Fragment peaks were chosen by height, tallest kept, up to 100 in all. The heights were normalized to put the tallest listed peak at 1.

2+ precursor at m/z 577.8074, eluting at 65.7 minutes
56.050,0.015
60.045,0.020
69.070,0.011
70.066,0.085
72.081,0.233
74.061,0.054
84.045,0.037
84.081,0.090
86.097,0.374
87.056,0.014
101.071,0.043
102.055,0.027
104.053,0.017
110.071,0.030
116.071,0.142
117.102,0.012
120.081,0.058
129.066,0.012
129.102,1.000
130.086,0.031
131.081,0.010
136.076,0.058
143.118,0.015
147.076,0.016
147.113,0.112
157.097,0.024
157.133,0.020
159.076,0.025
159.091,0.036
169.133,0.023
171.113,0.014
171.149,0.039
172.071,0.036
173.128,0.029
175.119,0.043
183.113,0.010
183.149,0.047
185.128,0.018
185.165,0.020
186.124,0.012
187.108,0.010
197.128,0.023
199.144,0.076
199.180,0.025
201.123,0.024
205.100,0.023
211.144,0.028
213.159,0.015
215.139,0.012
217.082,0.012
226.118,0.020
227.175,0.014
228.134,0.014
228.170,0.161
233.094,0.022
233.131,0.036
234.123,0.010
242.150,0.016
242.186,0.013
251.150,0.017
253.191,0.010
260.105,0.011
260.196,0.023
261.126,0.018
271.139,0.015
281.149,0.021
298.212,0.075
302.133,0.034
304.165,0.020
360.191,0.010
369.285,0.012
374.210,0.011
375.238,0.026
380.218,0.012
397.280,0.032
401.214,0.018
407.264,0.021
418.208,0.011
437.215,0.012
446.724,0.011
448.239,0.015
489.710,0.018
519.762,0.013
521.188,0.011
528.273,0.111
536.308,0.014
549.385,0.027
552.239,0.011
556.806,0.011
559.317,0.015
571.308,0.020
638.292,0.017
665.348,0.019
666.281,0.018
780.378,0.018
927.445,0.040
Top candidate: VKFDEEFLK
Posterior probability: 99%
Chemical formula: C55H83N11O16 | Monoisotopic mass: 1153.6019 Da | Share of listed intensity explained: 58% | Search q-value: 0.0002 | Protein's organism: Cryptococcus neoformans
Peak assignments: 147.113 = y1, 260.196 = y2, 407.264 = y3, 536.308 = y4, 665.348 = y5, 780.378 = y6, 927.445 = y7, 528.273 = y8^2, 228.170 = b2, 375.238 = b3, 129.102 = y1-H2O, 130.086 = y1-NH3, 242.186 = y2-H2O, 519.762 = y8-NH3^2, 211.144 = b2-NH3, 521.188 = int(FDEE), 72.081 = imm. V, 84.045 = imm. E-H2O, 84.081 = imm. K-NH3, 86.097 = imm. L/I, 102.055 = imm. E, 120.081 = imm. F

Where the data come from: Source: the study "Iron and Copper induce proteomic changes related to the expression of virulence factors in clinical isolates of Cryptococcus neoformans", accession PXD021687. Sampled organism(s): Cryptococcus neoformans VNI. Experimental condition: strain: clinical isolate 2807 (VNI); material: cytoplasmic protein extract of yeast cells; medium: minimal medium. Proteins were cut into peptides with trypsin. The mass spectrometer was Q Exactive HF.